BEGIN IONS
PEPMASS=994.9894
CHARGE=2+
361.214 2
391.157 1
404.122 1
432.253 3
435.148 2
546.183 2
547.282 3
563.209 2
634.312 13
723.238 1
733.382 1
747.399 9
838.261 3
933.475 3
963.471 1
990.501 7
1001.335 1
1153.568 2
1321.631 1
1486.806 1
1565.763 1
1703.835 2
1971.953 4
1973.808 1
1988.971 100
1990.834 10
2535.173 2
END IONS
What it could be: {"SMQNWHQLENLSNFIK": "60%", "YVRPGGGFEPNFMLFEK at M+1": "15%", "something else": "25%"}
Peaks accounted for for the leading candidate: 1988.97: prec

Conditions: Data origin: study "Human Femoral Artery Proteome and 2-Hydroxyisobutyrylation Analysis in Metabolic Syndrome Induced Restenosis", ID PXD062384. Sample source (organism): Homo sapiens. The peptides come from proteins digested with trypsin. Instrument for these spectra: timsTOF Pro. The software merged each recognised isotope cluster into one peak at charge 1.